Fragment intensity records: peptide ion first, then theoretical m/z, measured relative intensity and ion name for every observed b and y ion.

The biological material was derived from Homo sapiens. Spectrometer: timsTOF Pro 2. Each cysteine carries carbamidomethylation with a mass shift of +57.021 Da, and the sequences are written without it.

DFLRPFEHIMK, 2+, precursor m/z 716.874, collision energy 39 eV
391.237	37	y3
528.296	42	y4
532.288	33	b4
629.341	27	b5
657.339	45	y5
776.409	33	b6
804.407	51	y6
901.460	20	y7
905.452	100	b7
1042.510	39	b8
1155.595	25	b9
1170.645	28	y9

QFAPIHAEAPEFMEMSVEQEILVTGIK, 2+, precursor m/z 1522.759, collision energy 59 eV
317.218	100	y3
418.266	81	y4
694.367	62	b6
765.404	97	b7
965.484	71	b9

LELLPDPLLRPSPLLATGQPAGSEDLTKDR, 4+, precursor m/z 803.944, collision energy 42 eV
243.134	74	b2
356.218	100	b3
418.241	31	y3
519.289	25	y4
594.796	43	y11^2
632.373	32	y5
681.382	46	b6
687.336	52	y13^2
737.860	38	y14^2
747.400	27	y6
773.379	57	y15^2
876.442	20	y7
963.474	20	y8
1004.603	23	b9
1020.496	20	y9
1091.533	25	y10
1188.585	56	y11
1316.644	47	y12
1344.789	19	b12
1373.666	24	y13

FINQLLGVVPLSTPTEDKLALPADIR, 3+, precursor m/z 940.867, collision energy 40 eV
261.160	68	b2
288.203	51	y2
375.203	39	b3
503.261	45	b4
556.327	100	y10^2
571.320	40	y5
616.345	60	b5
684.404	36	y6
719.899	60	y13^2
729.429	42	b6
755.441	39	y7
770.422	27	y14^2
786.451	20	b7
813.938	81	y15^2
868.525	67	y8
885.519	71	b8
919.007	64	y17^2
968.541	30	y18^2
984.588	39	b9
1018.075	58	y19^2
1046.586	64	y20^2
1069.099	66	b20^2
1103.128	69	y21^2
1111.647	30	y10
1125.641	39	b21^2
1159.670	51	y22^2
1280.721	30	y24^2

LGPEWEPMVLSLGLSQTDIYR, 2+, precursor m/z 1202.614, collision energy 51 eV
566.293	77	y4
583.287	71	b5
667.341	38	y5
712.330	100	b6
1039.492	38	b9
1052.537	49	y9
1252.653	30	y11
1365.737	83	y12
1692.899	46	y15

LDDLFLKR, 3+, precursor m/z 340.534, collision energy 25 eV
344.145	62	b3
416.298	54	y3
453.756	34	y7^2
563.366	100	y4
676.450	49	y5
791.477	25	y6